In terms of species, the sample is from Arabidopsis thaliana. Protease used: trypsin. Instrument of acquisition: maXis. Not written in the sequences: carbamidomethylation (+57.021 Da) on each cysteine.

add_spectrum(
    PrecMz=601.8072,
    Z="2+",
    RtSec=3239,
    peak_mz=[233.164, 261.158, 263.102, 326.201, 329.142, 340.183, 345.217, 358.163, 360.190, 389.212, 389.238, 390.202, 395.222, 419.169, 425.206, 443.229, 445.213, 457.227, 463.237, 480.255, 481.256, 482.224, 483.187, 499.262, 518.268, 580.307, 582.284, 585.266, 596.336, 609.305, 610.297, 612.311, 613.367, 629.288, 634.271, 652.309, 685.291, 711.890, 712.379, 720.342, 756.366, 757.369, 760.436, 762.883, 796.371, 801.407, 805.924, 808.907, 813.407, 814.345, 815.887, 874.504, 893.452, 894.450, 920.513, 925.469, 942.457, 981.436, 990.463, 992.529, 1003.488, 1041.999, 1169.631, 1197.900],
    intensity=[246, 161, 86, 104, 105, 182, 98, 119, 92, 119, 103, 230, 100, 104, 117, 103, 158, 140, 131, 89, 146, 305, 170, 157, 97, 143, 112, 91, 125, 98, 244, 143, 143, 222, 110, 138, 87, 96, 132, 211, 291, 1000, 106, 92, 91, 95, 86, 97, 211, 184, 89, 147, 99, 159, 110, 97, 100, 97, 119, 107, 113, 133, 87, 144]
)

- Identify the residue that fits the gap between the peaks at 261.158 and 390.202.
  The interval measures 129.044 and matches glutamate (E), residue mass 129.043.

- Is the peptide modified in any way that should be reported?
  Negative.

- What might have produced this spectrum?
  IFELAFGYDK (confidence 0.99)

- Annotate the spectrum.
  a2: 233.164
b2: 261.158
b3: 390.202
y3: 425.206
y4: 482.224
y5: 629.288
y7: 813.407
y8: 942.457

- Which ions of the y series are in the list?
  y3, y4, y5, y7 and y8.

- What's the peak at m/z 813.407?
  The peak at m/z 813.407 is y7: the last 7 residues (LAFGYDK), charge 1+.

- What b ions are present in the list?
  b2 and b3.